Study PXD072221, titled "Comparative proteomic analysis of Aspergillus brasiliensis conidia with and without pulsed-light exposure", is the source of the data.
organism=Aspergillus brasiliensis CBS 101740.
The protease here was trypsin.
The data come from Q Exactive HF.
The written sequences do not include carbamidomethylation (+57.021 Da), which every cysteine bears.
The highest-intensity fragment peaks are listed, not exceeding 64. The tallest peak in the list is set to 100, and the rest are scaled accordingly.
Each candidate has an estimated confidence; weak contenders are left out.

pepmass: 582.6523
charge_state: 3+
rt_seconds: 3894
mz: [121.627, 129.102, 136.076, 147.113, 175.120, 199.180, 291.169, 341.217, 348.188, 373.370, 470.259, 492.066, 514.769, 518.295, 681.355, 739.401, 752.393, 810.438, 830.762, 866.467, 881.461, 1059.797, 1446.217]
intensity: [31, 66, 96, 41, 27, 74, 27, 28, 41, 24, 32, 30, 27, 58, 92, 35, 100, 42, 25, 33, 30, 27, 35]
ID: IINEPTAAAIAYGLGSGK (confidence 99%)
Molecular formula: C78H128N20O25 | Matched intensity: 75% | Cleavages seen: 11 of 17 | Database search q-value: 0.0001 | Source protein: Endoplasmic reticulum chaperone BIP (ASPBRDRAFT_42852, A0A1L9UIM5)
Assignments:
  129.102 y1-H2O
  136.076 Imm-Y
  147.113 y1
  199.180 a2
  291.169 y3
  341.217 b3
  348.188 y4
  470.259 b4
  518.295 y6
  681.355 y7
  739.401 b7
  752.393 y8
  810.438 b8
  881.461 b9